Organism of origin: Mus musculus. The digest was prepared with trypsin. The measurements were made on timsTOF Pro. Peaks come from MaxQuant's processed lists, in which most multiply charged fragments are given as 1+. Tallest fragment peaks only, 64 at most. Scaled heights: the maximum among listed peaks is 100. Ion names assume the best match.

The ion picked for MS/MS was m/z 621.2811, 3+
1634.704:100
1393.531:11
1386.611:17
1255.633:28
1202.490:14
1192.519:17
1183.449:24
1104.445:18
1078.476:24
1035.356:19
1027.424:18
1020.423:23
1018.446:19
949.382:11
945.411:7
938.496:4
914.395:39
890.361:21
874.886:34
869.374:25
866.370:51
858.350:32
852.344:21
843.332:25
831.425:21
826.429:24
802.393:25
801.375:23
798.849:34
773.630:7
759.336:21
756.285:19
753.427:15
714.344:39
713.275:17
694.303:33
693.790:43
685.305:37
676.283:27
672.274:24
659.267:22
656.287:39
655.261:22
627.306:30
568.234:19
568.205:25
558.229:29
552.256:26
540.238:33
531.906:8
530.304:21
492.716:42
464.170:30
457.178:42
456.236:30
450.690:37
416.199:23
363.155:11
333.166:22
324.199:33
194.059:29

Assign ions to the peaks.
y14 (1634.704), y15-NH3++ (866.370), y12++ (693.790), int(FGHD) (457.178), b8 (914.395), y6 (714.344), y11-H2O++ (656.287), y15++ (874.886), y5 (627.306), y7 (801.375), y10 (1192.519), y12 (1386.611)

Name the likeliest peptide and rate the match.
{"LNTFGHDEFSSFEFGK": "99%"}

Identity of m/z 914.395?
That's b8 at m/z 914.395, in other words the first 8 residues (LNTFGHDE), charge 1+.